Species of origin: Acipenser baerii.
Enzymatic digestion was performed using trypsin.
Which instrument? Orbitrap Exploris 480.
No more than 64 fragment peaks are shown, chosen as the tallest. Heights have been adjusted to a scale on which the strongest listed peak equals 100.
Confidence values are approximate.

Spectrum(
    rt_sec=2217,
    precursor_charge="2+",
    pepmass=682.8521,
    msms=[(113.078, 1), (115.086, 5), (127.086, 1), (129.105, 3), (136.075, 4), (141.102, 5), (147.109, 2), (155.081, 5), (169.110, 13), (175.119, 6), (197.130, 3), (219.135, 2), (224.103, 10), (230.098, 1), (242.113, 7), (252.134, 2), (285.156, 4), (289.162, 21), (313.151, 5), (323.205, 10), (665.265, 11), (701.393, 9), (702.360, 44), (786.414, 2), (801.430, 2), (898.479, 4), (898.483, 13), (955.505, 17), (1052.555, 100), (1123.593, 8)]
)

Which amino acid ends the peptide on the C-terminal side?
R (arginine).

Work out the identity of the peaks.
ion	m/z
y1	175.119
y6	702.360
y7	801.430
y8	898.483
y9	955.505
y10	1052.555
y11	1123.593
b3	242.113
b4	313.151
b3-H2O	224.103
a4	285.156
internal PG-CO	127.086
internal PG	155.081
internal PV	197.130
internal PGP	252.134

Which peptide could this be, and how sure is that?
GSPAPGPVPEGMIR [very high]